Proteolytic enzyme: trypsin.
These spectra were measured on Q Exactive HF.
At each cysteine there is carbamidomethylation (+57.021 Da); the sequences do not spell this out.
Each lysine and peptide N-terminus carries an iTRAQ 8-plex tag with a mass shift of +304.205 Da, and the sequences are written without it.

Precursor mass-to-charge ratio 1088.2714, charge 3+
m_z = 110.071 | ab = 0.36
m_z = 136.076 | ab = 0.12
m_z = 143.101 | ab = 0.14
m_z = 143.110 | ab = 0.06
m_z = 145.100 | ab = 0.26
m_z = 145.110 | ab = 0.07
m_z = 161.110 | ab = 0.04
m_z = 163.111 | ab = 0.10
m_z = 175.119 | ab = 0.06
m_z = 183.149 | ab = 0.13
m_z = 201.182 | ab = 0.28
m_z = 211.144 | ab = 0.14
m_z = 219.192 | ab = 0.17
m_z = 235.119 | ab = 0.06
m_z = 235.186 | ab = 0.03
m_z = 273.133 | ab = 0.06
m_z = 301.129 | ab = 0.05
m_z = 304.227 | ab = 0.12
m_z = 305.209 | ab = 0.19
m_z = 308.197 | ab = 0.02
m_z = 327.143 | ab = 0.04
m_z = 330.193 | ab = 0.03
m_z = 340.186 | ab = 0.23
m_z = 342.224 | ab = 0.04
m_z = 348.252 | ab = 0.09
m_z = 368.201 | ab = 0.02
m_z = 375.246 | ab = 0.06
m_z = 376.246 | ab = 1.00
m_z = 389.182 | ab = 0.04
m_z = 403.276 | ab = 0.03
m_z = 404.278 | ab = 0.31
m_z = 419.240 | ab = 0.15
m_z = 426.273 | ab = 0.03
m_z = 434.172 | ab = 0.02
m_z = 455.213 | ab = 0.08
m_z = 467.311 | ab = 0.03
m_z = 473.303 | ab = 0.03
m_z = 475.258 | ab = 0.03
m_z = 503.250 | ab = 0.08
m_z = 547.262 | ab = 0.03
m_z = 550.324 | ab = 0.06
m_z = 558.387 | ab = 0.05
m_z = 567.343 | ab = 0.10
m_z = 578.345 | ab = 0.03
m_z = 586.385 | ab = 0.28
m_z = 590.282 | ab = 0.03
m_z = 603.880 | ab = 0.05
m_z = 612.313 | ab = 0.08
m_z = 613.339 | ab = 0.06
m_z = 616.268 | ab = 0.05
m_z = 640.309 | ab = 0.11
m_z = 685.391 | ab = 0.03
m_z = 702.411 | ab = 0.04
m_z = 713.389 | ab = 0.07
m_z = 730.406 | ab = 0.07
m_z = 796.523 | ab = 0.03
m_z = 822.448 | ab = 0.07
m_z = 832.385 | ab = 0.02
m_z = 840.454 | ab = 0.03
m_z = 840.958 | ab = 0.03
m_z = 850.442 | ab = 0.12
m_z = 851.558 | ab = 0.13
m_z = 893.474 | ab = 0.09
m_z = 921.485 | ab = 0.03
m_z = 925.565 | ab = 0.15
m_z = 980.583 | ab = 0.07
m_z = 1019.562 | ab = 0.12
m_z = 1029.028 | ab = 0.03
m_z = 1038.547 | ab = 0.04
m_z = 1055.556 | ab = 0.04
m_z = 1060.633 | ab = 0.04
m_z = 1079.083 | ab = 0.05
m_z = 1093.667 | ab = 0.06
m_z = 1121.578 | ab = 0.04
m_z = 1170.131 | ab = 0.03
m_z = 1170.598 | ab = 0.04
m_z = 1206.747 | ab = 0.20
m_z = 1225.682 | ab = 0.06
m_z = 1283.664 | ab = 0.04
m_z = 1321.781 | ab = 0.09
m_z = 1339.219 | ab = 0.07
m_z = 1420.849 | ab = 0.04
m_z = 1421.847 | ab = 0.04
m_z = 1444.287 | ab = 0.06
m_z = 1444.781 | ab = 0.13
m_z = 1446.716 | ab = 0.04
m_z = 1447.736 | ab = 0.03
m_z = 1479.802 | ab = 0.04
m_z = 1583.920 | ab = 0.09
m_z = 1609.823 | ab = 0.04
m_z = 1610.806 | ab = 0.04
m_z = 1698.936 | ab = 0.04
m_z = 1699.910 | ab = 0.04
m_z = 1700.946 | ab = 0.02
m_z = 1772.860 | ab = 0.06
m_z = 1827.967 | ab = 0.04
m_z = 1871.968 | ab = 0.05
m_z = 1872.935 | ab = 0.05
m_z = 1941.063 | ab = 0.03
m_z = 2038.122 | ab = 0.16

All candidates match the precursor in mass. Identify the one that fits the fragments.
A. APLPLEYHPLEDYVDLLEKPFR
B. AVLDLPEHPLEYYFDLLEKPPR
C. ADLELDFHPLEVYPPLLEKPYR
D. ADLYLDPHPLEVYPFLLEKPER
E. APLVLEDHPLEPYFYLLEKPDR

Option A. Count of matched b and y ions: 26 for A, 3 for B, 3 for C, 3 for D and 6 for E.

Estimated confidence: firm
Ion assignments: 110.071: immonium H, 136.076: immonium Y, 175.119: y1, 183.149: int PL-CO, 211.144: int PL, 235.119: int HP, 273.133: int YH-CO, 301.129: int YH, 308.197: int PLP, 340.186: int PLE, 348.252: a1, 376.246: b1, 419.240: y3, 426.273: y4²⁺, 455.213: int PLED, 473.303: b2, 503.250: int PLEY, 550.324: int PLPLE, 558.387: a3, 586.385: b3, 603.880: y7²⁺, 613.339: b8²⁺, 640.309: int PLEYH, 702.411: y9-NH3²⁺, 713.389: int PLPLEY, 796.523: b5, 840.454: b12²⁺, 840.958: y11-H2O²⁺, 925.565: b6, 980.583: y5, 1019.562: y14²⁺, 1029.028: b15²⁺, 1079.083: y15-H2O²⁺, 1093.667: y6, 1206.747: y7, 1225.682: b8, 1321.781: y8, 1339.219: y19²⁺, 1420.849: y9, 1421.847: y9+i, 1444.287: y21²⁺, 1444.781: y21²⁺+i, 1583.920: y10, 1698.936: y11, 1827.967: y12, 1941.063: y13, 2038.122: y14